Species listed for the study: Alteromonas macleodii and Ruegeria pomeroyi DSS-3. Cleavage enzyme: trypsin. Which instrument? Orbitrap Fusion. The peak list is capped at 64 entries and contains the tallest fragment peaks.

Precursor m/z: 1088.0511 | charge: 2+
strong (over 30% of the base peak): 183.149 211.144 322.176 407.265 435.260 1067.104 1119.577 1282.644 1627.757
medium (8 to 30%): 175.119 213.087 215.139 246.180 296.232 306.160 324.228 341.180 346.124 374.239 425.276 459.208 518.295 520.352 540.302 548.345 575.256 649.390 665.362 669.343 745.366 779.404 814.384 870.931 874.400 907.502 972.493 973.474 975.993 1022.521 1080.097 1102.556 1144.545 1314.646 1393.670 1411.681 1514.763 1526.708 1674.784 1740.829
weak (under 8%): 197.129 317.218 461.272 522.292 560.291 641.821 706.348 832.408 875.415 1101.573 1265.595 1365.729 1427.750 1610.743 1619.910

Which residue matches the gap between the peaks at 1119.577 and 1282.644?
The gap amounts to 163.067; the matching residue is tyrosine (Y) at residue mass 163.063.

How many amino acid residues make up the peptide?
20 residues long.

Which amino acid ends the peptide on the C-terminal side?
Lysine, written K.

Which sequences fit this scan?
(pyro)-QIPIITDEYPDKNFGSGAVK (very high)

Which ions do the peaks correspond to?
| m/z | ion |
|---|---|
| 183.15 | IP-CO internal |
| 197.13 | a2 |
| 211.14 | IP internal |
| 213.09 | PD internal |
| 215.14 | IT internal |
| 246.18 | y2 |
| 317.22 | y3 |
| 322.18 | b3 |
| 324.23 | IPI internal |
| 341.18 | PDK internal |
| 346.12 | TDE internal |
| 374.24 | y4 |
| 407.27 | a4 |
| 425.28 | PIIT internal |
| 435.26 | b4 |
| 459.21 | ITDE internal |
| 461.27 | y5 |
| 518.30 | y6 |
| 520.35 | a5 |
| 540.30 | PIITD internal |
| 548.35 | b5 |
| 560.29 | y11(2+) |
| 641.82 | y12(2+) |
| 649.39 | b6 |
| 665.36 | y7 |
| 669.34 | PIITDE internal |
| 706.35 | y13(2+) |
| 779.40 | y8 |
| 814.38 | y15(2+) |
| 870.93 | y16(2+) |
| 907.50 | y9 |
| 975.99 | y18(2+) |
| 1022.52 | y10 |
| 1101.57 | y11-H2O |
| 1102.56 | y11-NH3 |
| 1119.58 | y11 |
| 1282.64 | y12 |
| 1393.67 | y13-H2O |
| 1411.68 | y13 |
| 1526.71 | y14 |
| 1610.74 | y15-NH3 |
| 1627.76 | y15 |
| 1740.83 | y16 |

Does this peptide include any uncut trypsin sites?
Missed sites: 1, after K12.